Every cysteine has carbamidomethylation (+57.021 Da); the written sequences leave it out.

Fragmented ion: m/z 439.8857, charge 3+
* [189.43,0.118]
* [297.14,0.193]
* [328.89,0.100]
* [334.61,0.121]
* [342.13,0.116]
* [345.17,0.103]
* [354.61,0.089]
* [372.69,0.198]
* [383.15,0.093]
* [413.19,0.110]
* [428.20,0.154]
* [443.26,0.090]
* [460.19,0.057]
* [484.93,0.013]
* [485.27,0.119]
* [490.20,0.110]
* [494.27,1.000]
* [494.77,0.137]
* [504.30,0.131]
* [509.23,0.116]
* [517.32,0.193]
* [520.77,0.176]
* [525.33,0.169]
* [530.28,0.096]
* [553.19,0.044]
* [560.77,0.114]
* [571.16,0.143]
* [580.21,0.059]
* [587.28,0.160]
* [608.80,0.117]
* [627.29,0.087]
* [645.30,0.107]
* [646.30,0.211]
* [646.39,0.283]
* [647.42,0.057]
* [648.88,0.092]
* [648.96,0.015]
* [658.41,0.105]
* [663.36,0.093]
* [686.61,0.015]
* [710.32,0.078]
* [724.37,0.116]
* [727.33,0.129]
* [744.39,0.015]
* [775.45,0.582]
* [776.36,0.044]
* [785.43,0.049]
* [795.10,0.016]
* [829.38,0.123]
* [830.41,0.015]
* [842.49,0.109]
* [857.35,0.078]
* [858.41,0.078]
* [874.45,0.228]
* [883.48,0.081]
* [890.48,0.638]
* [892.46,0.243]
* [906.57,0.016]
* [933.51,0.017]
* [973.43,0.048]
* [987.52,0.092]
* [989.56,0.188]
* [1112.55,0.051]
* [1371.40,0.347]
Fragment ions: [(646.39, "y5"), (775.45, "y6"), (890.48, "y7"), (987.52, "y8"), (494.27, "y8++"), (608.80, "y10++"), (485.27, "y8-H2O++"), (342.13, "int PDE")]
Ranking:
#1 TDNPDEFRVPK 99%
Mods: none
Elemental formula: C57H88N16O20
Matched intensity: 33%
Protein's organism: Flavobacterium johnsoniae
Precursor neutral mass: 1316.635 Da

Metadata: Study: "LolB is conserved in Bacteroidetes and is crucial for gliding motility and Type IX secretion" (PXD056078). Species: Flavobacterium johnsoniae. Proteolytic enzyme: trypsin. The data come from timsTOF Pro.